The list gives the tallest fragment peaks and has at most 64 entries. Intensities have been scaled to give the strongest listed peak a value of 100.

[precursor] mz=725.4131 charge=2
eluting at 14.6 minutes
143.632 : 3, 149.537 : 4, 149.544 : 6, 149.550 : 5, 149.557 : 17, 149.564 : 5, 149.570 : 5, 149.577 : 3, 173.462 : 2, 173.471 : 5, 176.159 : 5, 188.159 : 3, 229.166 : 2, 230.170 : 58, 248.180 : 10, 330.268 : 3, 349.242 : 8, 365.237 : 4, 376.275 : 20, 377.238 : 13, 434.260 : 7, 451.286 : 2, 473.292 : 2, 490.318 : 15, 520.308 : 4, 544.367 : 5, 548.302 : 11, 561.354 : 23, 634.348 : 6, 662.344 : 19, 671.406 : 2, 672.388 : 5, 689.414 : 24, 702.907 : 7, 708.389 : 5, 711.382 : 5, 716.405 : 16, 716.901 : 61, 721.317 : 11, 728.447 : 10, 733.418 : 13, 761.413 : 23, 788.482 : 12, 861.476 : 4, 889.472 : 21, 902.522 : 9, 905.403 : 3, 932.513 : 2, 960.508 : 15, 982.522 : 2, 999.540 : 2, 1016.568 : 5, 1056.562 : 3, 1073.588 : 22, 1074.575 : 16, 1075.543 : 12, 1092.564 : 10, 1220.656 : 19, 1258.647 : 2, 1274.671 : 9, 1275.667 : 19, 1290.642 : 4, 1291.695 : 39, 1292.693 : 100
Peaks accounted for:
whole tag	230.17
a1	349.24
y1	376.28
b1	377.24
b2	434.26
y2-NH3	473.29
y2	490.32
a3	520.31
b3	548.30
y3	561.35
a4	634.35
b4	662.34
y4-H2O	671.41
y4-NH3	672.39
y4	689.41
precursor-H2O²⁺	716.41
precursor-NH3²⁺	716.90
a5	733.42
b5	761.41
y5	788.48
a6	861.48
b6	889.47
y6	902.52
a7	932.51
b7	960.51
y7-NH3	999.54
y7	1016.57
y8	1073.59
ID: (+229.16)-FGNNVQANK(+229.16)
Conf.: 0.99
Modified residues: a TMT 6/10/11-plex tag on the N-terminus and a TMT 6/10/11-plex tag on K9 | Theoretical neutral mass: 1448.8142 Da | Error: -1.7 ppm | Intensity explained: 54% | Bonds covered: 8 of 8 | From protein: Endo-1,3(4)-beta-glucanase-like protein (CTHT_0047340, G0S9V7) | Taxon: Chaetomium thermophilum | Observed mass: 1448.812 Da | Residues the ladder does not order: none

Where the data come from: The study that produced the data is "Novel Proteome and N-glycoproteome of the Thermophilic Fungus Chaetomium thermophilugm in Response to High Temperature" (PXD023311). Taxon: Thermochaetoides thermophila. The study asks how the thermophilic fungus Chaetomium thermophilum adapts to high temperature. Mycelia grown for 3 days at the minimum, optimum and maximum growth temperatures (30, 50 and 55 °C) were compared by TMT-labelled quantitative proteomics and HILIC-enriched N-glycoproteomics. Conditions of this sample: strain: CGMCC 3.17990; material: mycelium; medium: CCM medium; time: 3 days growth; temperature: 30, 50 and 55 °C mixed in one TMT set; fraction: 17. Digestion protease: trypsin. Acquired on Q Exactive Plus with HCD.